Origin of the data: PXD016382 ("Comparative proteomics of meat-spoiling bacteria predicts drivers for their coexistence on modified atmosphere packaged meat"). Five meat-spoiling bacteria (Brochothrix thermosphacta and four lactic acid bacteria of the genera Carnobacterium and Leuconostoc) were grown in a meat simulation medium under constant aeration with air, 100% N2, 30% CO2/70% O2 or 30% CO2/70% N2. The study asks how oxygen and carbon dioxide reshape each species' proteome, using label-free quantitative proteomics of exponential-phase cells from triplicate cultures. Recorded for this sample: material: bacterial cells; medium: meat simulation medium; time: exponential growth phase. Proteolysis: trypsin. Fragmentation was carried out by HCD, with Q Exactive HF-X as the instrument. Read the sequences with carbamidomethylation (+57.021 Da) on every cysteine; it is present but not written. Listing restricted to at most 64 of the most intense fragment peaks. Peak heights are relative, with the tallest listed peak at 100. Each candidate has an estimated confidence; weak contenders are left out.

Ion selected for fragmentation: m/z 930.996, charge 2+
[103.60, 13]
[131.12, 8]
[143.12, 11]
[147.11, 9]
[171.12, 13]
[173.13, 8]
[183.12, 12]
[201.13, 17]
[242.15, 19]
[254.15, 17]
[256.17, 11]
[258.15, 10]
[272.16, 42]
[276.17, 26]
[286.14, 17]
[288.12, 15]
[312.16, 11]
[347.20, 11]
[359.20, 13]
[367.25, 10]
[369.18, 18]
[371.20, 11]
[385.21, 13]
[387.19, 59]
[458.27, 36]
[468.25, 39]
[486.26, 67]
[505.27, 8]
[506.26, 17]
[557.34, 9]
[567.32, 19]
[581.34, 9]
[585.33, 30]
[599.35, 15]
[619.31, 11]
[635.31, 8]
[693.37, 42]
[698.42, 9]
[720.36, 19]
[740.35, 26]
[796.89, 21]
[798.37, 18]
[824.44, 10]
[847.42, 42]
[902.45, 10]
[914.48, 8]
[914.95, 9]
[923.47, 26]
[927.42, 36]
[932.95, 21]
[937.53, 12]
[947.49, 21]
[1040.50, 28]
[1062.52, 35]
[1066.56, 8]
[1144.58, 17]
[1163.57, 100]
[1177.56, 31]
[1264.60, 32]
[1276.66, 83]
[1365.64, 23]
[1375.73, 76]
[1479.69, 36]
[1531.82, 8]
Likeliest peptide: VTEGVVITDVQTNSAAEK (prob. 99%)
Mods: none
Molecular formula: C78H133N21O31
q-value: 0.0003
Measured neutral mass: 1859.977 Da
Residues whose order the peaks leave open: V1-T2, V10-Q11, S14-A15, A16-E17
Marked peaks: 147.11 [y1], 173.13 [a2], 183.12 [b2-H2O], 201.13 [b2], 256.17 [internal GVV], 258.15 [y2-H2O], 286.14 [internal EGV], 288.12 [internal TEG], 312.16 [b3-H2O], 347.20 [y3], 359.20 [a4], 369.18 [b4-H2O], 387.19 [b4], 458.27 [a5], 468.25 [b5-H2O], 486.26 [b5], 505.27 [y5], 557.34 [a6], 567.32 [b6-H2O], 585.33 [b6], 619.31 [y6], 698.42 [b7], 720.36 [y7], 947.49 [y9], 1062.52 [y10], 1163.57 [y11], 1276.66 [y12], 1375.73 [y13], 1531.82 [y15]